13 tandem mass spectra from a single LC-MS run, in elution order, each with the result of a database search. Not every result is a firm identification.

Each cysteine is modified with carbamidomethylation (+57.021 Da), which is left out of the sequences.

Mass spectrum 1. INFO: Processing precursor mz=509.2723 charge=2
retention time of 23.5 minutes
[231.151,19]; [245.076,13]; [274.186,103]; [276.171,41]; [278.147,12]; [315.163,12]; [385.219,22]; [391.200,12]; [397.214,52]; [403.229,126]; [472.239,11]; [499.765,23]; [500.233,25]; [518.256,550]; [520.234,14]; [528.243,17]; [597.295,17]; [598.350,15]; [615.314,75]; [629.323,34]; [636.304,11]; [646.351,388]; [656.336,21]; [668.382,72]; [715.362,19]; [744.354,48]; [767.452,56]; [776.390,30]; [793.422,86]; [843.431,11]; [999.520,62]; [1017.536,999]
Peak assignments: 274.186 -> y2, 403.229 -> y3, 518.256 -> y4, 646.351 -> y5, 793.422 -> y6, 397.214 -> y6++, 615.314 -> b5, 744.354 -> b6, 843.431 -> b7, 385.219 -> y3-H2O, 629.323 -> y5-NH3, 315.163 -> y5-NH3++, 776.390 -> y6-NH3, 597.295 -> b5-H2O, 1017.536 -> precursor, 245.076 -> internal DE, 276.171 -> internal FK, 391.200 -> internal FKD, 472.239 -> internal KDEV
Matches:
#1 (-18.01)-ELFKDEVR (70%)
#2 none of these (30%)
Precursor neutral mass: 1016.530 Da

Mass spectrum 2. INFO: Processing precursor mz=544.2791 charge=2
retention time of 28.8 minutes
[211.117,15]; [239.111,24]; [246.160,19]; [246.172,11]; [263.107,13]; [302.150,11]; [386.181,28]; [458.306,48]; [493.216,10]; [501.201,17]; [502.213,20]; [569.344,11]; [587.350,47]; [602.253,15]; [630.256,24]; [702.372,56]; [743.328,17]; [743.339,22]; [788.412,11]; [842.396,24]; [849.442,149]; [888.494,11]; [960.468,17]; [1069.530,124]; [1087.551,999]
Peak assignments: -
Matches: unidentified
Precursor neutral mass: 1086.544 Da

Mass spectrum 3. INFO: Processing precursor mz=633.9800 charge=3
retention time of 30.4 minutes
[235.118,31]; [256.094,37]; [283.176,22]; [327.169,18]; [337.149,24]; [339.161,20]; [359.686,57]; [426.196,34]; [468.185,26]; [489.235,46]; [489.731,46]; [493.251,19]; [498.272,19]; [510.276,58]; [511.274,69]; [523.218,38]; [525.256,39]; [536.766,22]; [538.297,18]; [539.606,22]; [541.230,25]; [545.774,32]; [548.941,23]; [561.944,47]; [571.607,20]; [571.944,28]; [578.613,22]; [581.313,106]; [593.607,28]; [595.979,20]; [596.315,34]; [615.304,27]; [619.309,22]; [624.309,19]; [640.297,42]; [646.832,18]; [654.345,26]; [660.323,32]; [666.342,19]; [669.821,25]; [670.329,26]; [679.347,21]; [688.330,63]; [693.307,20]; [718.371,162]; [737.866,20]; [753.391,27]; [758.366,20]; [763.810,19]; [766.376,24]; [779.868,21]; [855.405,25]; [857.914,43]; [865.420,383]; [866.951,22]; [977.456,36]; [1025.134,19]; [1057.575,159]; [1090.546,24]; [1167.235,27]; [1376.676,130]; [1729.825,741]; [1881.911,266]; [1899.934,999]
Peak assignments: 510.276 -> y4, 581.313 -> y5, 718.371 -> y6, 359.686 -> y6++, 977.456 -> y9, 489.235 -> y9++, 1090.546 -> y10, 545.774 -> y10++, 688.330 -> y13++, 737.866 -> y14++, 766.376 -> y15++, 1729.825 -> y17, 865.420 -> y17++, 426.196 -> b5, 596.315 -> b7, 660.323 -> b14++, 493.251 -> y4-NH3, 536.766 -> y10-H2O++, 679.347 -> y13-H2O++, 693.307 -> b8-H2O, 1899.934 -> precursor, 235.118 -> internal PH, 256.094 -> internal DT(-18.01)G
Matches:
#1 GIDT(-18.01)GVADVIGSDHAPHTR (60%)
#2 GID(-18.01)TGVADVIGSDHAPHTR (30%)
Protein: Dihydroorotase (CCNA_00392, A0A0H3C5S1)
Precursor neutral mass: 1898.918 Da

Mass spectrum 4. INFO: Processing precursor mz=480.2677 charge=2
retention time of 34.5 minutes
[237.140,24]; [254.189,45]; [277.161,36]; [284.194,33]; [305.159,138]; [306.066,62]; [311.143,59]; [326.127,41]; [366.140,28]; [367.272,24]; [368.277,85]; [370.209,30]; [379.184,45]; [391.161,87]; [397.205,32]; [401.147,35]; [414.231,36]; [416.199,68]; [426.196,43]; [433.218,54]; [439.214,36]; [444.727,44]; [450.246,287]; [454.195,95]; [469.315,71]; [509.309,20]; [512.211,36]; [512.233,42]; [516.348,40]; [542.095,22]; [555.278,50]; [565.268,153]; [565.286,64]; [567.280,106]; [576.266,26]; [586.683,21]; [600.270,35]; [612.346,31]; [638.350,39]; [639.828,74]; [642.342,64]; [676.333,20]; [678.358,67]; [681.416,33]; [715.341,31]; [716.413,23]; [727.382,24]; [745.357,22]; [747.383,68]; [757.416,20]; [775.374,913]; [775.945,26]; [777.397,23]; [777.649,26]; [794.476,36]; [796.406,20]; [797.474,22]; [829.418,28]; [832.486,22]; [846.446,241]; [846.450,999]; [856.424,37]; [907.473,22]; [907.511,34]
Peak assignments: 450.246 -> y3, 565.268 -> y4, 678.358 -> y5, 747.383 -> y6, 846.446 -> y7, 638.350 -> b6, 305.159 -> y2-NH3, 433.218 -> y3-NH3, 829.418 -> y7-NH3, 254.189 -> a3, 391.161 -> internal DQF, 397.205 -> internal VS(-18.01)LD, 426.196 -> internal S(-18.01)LDQ
Matches:
#1 IVS(-18.01)LDQFR (90%)
Modified residues: dehydration on S3
Molecular formula: C44H70N12O12
Protein: Adapter for ClpXP proteolysis of tmRNA-tagged proteins SspB (sspB, A0A0H3C8F2)
Precursor neutral mass: 958.521 Da

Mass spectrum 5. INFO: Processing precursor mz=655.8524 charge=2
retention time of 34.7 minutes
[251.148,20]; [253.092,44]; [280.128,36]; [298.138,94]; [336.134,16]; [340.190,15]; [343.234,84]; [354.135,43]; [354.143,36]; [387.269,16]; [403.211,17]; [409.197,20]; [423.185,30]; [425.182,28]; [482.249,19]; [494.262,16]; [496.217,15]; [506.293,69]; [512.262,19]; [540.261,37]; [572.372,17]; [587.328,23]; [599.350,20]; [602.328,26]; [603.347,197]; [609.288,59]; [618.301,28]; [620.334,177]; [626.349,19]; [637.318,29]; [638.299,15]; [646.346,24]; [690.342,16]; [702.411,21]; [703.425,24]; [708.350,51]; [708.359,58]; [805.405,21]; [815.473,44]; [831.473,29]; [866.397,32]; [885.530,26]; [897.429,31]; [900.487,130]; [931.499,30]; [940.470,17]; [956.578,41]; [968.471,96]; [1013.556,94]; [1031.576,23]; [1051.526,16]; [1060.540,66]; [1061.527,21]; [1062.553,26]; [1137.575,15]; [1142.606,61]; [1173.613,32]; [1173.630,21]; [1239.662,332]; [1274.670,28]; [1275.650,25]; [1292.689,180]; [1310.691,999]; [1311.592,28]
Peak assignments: 343.234 -> y3, 506.293 -> y4, 603.347 -> y5, 702.411 -> y6, 831.473 -> y7, 900.487 -> y8, 1013.556 -> y9, 1142.606 -> y10, 1239.662 -> y11, 620.334 -> y11++, 298.138 -> b3, 609.288 -> b6, 708.359 -> b7, 805.405 -> b8, 968.471 -> b9, 280.128 -> b3-H2O, 690.342 -> b7-H2O, 940.470 -> a9, 1310.691 -> precursor, 637.318 -> internal PELS(-18.01)EV
Matches:
#1 APELS(-18.01)EVPYPVK (80%)
#2 APELSE(-18.01)VPYPVK (10%)
Protein: Small ribosomal subunit protein uS4 (rpsD, B8H053)
Precursor neutral mass: 1309.690 Da

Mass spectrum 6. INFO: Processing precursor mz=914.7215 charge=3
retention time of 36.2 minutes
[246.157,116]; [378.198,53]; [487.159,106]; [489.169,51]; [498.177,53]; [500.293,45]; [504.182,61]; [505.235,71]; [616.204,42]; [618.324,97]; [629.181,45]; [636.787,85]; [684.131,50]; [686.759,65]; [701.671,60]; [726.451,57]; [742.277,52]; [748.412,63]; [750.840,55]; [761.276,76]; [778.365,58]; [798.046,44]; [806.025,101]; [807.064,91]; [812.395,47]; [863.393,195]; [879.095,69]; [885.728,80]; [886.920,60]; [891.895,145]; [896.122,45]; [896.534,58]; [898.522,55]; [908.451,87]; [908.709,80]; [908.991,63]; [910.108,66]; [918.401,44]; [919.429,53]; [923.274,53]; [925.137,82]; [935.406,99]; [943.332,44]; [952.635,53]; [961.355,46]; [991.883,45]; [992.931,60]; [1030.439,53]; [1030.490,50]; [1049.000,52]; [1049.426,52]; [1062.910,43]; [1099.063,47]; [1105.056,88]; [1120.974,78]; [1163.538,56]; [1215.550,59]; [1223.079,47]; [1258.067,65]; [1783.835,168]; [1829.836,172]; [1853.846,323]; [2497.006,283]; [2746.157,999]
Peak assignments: 246.157 -> y2, 505.235 -> y5, 618.324 -> y6, 378.198 -> y7++, 812.395 -> y8, 863.393 -> y16++, 891.895 -> y17++, 1853.846 -> y18, 487.159 -> b5, 1062.910 -> b20++, 2497.006 -> b24, 908.451 -> y9-NH3, 629.181 -> b6-H2O, 742.277 -> b7-H2O, 908.709 -> precursor-H2O+++
Matches:
#1 GPDGCCIEAGPDEIGECIGHIGSDAR (75%)
#2 GPDGCCIEAGPEEVGECIGHIGSDAR (15%)
Precursor neutral mass: 2741.143 Da

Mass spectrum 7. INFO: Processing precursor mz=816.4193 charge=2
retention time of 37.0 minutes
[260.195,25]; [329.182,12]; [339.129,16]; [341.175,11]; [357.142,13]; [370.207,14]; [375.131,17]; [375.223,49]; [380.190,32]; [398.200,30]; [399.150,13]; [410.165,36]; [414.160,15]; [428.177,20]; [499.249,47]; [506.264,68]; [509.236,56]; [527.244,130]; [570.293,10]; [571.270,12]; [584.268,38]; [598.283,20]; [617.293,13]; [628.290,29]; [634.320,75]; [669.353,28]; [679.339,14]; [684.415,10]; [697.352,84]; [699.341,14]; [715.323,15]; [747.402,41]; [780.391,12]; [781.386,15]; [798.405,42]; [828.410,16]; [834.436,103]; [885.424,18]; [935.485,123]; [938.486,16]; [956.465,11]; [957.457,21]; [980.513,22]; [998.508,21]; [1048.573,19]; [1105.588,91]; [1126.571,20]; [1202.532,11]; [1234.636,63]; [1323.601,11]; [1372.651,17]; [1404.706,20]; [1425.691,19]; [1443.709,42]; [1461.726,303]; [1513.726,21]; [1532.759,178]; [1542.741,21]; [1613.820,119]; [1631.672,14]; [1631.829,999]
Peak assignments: 260.195 -> y2, 375.223 -> y3, 506.264 -> y4, 634.320 -> y5, 747.402 -> y6, 834.436 -> y7, 935.485 -> y8, 1048.573 -> y9, 1105.588 -> y10, 1234.636 -> y11, 1404.706 -> y13, 1461.726 -> y14, 1532.759 -> y15, 329.182 -> b4, 398.200 -> b5, 527.244 -> b6, 584.268 -> b7, 697.352 -> b8, 798.405 -> b9, 885.424 -> b10, 998.508 -> b11, 1126.571 -> b12, 1372.651 -> b14, 617.293 -> y5-NH3, 1443.709 -> y14-H2O, 380.190 -> b5-H2O, 509.236 -> b6-H2O, 679.339 -> b8-H2O, 780.391 -> b9-H2O, 980.513 -> b11-H2O, 370.207 -> a5, 499.249 -> a6, 669.353 -> a8, 1631.829 -> precursor, 357.142 -> internal GTS(-18.01)E, 375.131 -> internal QMD
Matches:
#1 VAGTS(-18.01)EGLTSLQMDIK (80%)
#2 VAGT(-18.01)SEGLTSLQMDIK (10%)
Protein: Polyribonucleotide nucleotidyltransferase (pnp, B8GWZ0)
Precursor neutral mass: 1630.824 Da

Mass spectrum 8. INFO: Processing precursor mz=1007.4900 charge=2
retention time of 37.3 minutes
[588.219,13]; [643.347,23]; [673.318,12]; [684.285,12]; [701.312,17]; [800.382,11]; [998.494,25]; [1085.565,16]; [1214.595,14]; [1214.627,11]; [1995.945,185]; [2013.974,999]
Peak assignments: 643.347 -> y5, 1085.565 -> y10, 701.312 -> b7, 800.382 -> b8, 684.285 -> b7-NH3, 673.318 -> a7, 998.494 -> precursor-H2O++, 2013.974 -> precursor
Matches:
#1 QGGESELVEAGKGEYYAVK (90%)
Modified residues: none
Molecular formula: C88H136N22O32
Protein: Parvulin-like PPIase (CCNA_01971, A0A0H3C975)
Precursor neutral mass: 2012.965 Da

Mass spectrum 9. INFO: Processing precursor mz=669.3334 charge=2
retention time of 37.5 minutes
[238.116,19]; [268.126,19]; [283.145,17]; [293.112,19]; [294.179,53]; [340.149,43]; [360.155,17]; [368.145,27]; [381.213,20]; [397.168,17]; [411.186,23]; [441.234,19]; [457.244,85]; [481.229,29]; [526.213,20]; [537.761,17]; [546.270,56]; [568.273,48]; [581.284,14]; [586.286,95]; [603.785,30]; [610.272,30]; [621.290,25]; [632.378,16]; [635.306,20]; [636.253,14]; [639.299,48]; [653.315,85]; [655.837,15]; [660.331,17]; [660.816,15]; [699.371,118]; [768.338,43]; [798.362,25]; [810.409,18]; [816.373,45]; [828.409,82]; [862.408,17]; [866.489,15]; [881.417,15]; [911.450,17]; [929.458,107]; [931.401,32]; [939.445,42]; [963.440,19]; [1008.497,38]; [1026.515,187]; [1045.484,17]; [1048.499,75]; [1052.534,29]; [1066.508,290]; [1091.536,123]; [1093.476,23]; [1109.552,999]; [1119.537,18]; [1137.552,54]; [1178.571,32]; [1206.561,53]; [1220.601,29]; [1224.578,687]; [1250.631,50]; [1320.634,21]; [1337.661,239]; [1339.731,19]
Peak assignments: 294.179 -> y2, 457.244 -> y3, 586.286 -> y4, 699.371 -> y5, 828.409 -> y6, 929.458 -> y7, 1026.515 -> y8, 1109.552 -> y9, 1224.578 -> y10, 639.299 -> b6, 881.417 -> b8, 568.273 -> y4-H2O, 810.409 -> y6-H2O, 911.450 -> y7-H2O, 1008.497 -> y8-H2O, 1091.536 -> y9-H2O, 546.270 -> y9-H2O++, 1206.561 -> y10-H2O, 603.785 -> y10-H2O++, 621.290 -> b6-H2O, 660.331 -> precursor-H2O++, 660.816 -> precursor-NH3++, 1337.661 -> precursor, 293.112 -> internal EY, 411.186 -> internal T(-18.01)PTE, 441.234 -> internal PTEL
Matches:
#1 IDT(-18.01)PTELEYFK (90%)
Modified residues: dehydration on T3
Molecular formula: C63H92N12O20
Protein: Aconitate hydratase (acnA, A0A0H3CE29)
Precursor neutral mass: 1336.652 Da

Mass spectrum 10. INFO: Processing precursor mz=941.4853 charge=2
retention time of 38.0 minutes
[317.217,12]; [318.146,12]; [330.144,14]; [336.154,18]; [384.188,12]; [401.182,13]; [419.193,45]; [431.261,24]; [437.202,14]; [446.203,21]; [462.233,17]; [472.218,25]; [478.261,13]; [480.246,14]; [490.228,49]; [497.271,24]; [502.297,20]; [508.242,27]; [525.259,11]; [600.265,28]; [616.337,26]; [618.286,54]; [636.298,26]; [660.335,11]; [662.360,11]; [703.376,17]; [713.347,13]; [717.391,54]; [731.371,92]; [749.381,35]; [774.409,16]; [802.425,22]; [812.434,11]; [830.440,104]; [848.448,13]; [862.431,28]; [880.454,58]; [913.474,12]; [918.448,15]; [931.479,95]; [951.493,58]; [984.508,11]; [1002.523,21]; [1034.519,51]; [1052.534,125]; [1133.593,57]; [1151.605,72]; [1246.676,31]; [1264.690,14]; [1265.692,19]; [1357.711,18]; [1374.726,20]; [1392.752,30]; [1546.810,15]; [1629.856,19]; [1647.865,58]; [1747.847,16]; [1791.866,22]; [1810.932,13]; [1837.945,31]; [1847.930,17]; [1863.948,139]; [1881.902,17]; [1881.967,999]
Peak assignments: 317.217 -> y3, 431.261 -> y4, 502.297 -> y5, 616.337 -> y6, 717.391 -> y7, 880.454 -> y8, 951.493 -> y9, 1052.534 -> y10, 1151.605 -> y11, 1264.690 -> y12, 1392.752 -> y13, 1546.810 -> y15, 1647.865 -> y16, 1810.932 -> y17, 336.154 -> b3, 419.193 -> b4, 490.228 -> b5, 618.286 -> b6, 731.371 -> b7, 830.440 -> b8, 931.479 -> b9, 1002.523 -> b10, 862.431 -> y8-H2O, 1034.519 -> y10-H2O, 1133.593 -> y11-H2O, 1246.676 -> y12-H2O, 1374.726 -> y13-H2O, 1629.856 -> y16-H2O, 318.146 -> b3-H2O, 401.182 -> b4-H2O, 472.218 -> b5-H2O, 812.434 -> b8-H2O, 913.474 -> b9-H2O, 984.508 -> b10-H2O, 462.233 -> a5, 703.376 -> a7, 1881.967 -> precursor, 384.188 -> internal TT(-18.01)AQ, 437.202 -> internal TAYT, 1265.692 -> y12 13C
Matches:
#1 AYTT(-18.01)AQLVTAYTNANLGK (80%)
#2 none of these (20%)
Precursor neutral mass: 1880.956 Da

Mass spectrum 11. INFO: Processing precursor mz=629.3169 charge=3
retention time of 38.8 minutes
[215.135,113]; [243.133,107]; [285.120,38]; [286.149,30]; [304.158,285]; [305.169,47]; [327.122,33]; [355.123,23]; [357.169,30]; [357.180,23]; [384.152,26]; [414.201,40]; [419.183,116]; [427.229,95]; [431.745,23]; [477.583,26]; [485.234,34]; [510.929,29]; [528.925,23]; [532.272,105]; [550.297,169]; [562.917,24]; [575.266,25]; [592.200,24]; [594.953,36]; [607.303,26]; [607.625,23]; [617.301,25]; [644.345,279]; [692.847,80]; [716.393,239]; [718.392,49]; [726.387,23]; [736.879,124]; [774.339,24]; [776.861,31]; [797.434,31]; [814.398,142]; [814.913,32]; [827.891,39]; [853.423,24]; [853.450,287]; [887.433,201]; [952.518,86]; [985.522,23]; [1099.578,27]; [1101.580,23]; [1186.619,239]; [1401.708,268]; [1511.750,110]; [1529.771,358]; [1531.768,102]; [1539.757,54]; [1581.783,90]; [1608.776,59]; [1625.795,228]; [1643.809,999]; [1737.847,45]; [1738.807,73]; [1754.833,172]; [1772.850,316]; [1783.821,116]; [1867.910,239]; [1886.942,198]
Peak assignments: 304.158 -> y2, 419.183 -> y3, 532.272 -> y4, 716.393 -> y6, 853.450 -> y7, 427.229 -> y7++, 952.518 -> y8, 1099.578 -> y9, 550.297 -> y9++, 1186.619 -> y10, 1401.708 -> y12, 736.879 -> y13++, 1529.771 -> y14, 1643.809 -> y15, 1772.850 -> y16, 243.133 -> b2, 357.180 -> b3, 414.201 -> b4, 485.234 -> b5, 286.149 -> y2-H2O, 692.847 -> y12-NH3++, 1511.750 -> y14-H2O, 1625.795 -> y15-H2O, 1754.833 -> y16-H2O, 215.135 -> a2
Matches:
#1 LENGANTSFVHALLDER (99%)
Modified residues: none
Molecular formula: C81H128N24O28
Protein: Bifunctional protein PutA (putA, A0A0H3C5Q1)
Precursor neutral mass: 1884.929 Da

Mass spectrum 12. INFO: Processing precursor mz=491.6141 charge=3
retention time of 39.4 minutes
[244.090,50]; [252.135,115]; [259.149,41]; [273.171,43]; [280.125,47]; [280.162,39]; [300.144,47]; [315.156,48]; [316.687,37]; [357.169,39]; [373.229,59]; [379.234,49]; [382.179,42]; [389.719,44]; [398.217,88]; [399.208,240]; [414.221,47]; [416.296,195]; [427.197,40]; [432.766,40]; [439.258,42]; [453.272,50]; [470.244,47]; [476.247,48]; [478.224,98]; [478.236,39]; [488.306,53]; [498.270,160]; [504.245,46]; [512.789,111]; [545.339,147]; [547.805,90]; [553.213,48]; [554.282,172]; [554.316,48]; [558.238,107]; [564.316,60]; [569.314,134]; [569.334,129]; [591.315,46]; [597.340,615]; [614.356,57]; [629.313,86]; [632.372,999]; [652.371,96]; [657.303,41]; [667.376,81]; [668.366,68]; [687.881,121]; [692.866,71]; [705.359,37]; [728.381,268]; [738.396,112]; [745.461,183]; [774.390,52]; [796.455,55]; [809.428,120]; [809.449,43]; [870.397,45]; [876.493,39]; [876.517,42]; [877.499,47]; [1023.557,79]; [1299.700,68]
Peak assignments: 416.296 -> y3, 545.339 -> y4, 273.171 -> y4++, 632.372 -> y5, 316.687 -> y5++, 745.461 -> y6, 373.229 -> y6++, 876.493 -> y7, 1023.557 -> y8, 547.805 -> y9++, 379.234 -> b4, 597.340 -> b6, 728.381 -> b7, 614.356 -> y5-H2O, 252.135 -> internal T(-18.01)PA
Matches:
#1 VVT(-18.01)PAFMISELKR (85%)
#2 none of these (15%)
Modified residues: dehydration on T3
Molecular formula: C68H113N17O17S
Protein: Flagellar biosynthetic protein FliP (fliP, Q45980)
Precursor neutral mass: 1471.820 Da

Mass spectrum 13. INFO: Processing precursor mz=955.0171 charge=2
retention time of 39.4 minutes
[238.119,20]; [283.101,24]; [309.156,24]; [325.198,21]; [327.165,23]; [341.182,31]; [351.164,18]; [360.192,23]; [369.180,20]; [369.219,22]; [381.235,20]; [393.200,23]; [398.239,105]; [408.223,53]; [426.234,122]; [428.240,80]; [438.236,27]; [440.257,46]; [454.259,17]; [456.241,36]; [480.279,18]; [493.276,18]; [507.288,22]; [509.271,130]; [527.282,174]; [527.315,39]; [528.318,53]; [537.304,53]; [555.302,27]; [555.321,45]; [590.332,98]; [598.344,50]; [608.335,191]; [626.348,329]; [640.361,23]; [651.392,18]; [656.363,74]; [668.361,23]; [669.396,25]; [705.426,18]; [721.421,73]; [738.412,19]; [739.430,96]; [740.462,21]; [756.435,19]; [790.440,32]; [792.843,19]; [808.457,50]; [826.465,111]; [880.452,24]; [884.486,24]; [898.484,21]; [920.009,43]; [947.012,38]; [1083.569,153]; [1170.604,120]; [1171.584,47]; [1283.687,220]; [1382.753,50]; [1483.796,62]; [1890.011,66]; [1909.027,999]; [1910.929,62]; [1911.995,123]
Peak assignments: 527.315 -> y5, 656.363 -> y6, 898.484 -> y8, 1083.569 -> y10, 1170.604 -> y11, 1283.687 -> y12, 1382.753 -> y13, 1483.796 -> y14, 327.165 -> b4, 426.234 -> b5, 527.282 -> b6, 626.348 -> b7, 739.430 -> b8, 826.465 -> b9, 309.156 -> b4-H2O, 408.223 -> b5-H2O, 509.271 -> b6-H2O, 608.335 -> b7-H2O, 721.421 -> b8-H2O, 808.457 -> b9-H2O, 398.239 -> a5, 1909.027 -> precursor, 456.241 -> internal PASVT
Matches:
#1 APASVTVISGQEIED(-18.01)GLIK (70%)
#2 APASVTVISGQEIE(-18.01)DGLIK (10%)
#3 none of these (20%)
Precursor neutral mass: 1908.020 Da

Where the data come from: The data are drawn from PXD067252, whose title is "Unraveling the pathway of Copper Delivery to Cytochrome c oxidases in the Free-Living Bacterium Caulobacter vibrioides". The sample was obtained from Caulobacter vibrioides NA1000. Sample conditions: strain: NA1000; material: whole cells. The digesting enzyme was trypsin. The data come from timsTOF Pro.